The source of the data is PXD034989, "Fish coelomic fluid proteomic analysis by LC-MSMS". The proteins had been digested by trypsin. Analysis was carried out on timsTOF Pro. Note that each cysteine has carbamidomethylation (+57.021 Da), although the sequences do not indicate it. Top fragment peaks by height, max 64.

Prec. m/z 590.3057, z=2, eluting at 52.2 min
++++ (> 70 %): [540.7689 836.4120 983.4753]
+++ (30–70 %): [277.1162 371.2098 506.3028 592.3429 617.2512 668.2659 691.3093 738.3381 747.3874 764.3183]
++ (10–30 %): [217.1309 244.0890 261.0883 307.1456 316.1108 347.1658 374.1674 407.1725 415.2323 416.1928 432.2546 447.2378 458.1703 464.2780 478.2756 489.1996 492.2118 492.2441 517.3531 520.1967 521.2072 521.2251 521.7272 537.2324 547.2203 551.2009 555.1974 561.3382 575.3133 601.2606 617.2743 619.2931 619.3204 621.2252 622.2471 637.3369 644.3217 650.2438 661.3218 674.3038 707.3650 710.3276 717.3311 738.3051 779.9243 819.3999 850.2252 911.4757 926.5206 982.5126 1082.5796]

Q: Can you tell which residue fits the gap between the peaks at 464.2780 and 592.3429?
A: It works out to 128.0649, which fits glutamine (Q) (residue mass 128.0586).

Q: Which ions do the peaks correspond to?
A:
mz,ion
983.4753,y8
540.7689,y9^2+
836.4120,y7
764.3183,PFEDQF internal
617.2512,PFEDQ internal
592.3429,y5
575.3133,y5-NH3
707.3650,y6
374.1674,PFE internal
492.2441,y8^2+
464.2780,y4

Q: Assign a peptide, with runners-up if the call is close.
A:
  VPFEDQFVAK	0.99

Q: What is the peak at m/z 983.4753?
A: That's y8 at m/z 983.4753, in other words the last 8 residues (FEDQFVAK), charge 1+.

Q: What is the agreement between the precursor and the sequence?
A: The mass error is -0.3 ppm, as the calculated m/z is 590.3059.

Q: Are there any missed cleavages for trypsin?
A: No site was missed.

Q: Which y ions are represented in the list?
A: y4, y5, y6, y7, y8 and y9.